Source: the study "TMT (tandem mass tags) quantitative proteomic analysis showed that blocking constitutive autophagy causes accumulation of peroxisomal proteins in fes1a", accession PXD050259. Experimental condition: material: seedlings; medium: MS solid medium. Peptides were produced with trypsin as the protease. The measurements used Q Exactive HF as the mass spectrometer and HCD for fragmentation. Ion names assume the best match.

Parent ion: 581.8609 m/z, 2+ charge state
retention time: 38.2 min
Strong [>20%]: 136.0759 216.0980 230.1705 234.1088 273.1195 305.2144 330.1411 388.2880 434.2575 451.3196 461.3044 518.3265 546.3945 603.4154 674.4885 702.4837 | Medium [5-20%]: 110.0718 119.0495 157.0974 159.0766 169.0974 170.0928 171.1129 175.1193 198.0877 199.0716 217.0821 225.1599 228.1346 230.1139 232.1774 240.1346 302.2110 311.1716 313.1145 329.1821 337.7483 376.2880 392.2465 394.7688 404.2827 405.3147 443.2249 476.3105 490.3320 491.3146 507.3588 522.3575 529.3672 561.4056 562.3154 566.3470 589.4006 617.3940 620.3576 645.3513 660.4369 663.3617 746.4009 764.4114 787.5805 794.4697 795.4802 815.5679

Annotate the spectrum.
216.0980: y2-H2O, 217.0821: y2-NH3, 228.1346: internal LGG, 234.1088: y2, 273.1195: y3-H2O, 305.2144: whole tag, 329.1821: internal LGGT, 330.1411: y4-H2O, 443.2249: y5-H2O, 529.3672: b2-NH3, 546.3945: b2, 589.4006: internal K[TMTpro]GV, 603.4154: b3, 674.4885: a4, 702.4837: b4, 815.5679: b5

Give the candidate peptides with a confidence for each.
LK[TMTpro]GVLGGTN, 99%

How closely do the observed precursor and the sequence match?
m/z (calc) = 581.8594; error = +2.6 ppm.

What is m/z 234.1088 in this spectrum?
m/z 234.1088 is assigned as y2, that is, the last 2 residues (TN), charge 1+.

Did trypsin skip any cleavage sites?
Yes: after K2 (1 in all).